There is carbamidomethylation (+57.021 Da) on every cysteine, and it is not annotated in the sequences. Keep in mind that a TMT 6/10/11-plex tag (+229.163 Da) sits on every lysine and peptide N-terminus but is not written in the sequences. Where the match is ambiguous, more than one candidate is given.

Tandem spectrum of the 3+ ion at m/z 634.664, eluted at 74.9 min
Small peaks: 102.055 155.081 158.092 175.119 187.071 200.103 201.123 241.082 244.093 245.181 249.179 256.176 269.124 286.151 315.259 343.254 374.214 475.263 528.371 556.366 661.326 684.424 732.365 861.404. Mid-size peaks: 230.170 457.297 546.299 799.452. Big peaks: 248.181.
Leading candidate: INVQDLEEADATAQR
Match probability: 0.99
Modifications: only the fixed ones | Elemental formula: C76[13C]4H133N22[15N]O30 | Matched intensity: 36% | Backbone bonds with an ion: 12 of 14 | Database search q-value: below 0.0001 | From protein: ATP-dependent DNA helicase Q4 (RecQ4, Q9VSE6) | Protein positions: 565-579 | Taxon: Drosophila melanogaster
Peak assignments: 175.12 = y1, 374.21 = y3, 475.26 = y4, 546.30 = y5, 661.33 = y6, 732.37 = y7, 861.40 = y8, 343.25 = b1, 457.30 = b2, 556.37 = b3, 684.42 = b4, 799.45 = b5, 158.09 = y1-NH3, 286.15 = y2-NH3, 315.26 = a1, 528.37 = a3, 102.06 = imm(E), 230.17 = cleaved tag

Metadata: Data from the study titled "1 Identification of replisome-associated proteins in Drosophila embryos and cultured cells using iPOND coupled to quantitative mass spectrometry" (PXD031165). The sample was sourced from Drosophila melanogaster. The sample: material: whole embryos; time: 3-5 h after egg laying (post-MZT); extract: iPOND streptavidin pull-down of EdU-labelled nascent chromatin; multiplexed conditions: EdU pulse and thymidine chase replicates. The protease here was trypsin. Tandem mass spectra were obtained by HCD.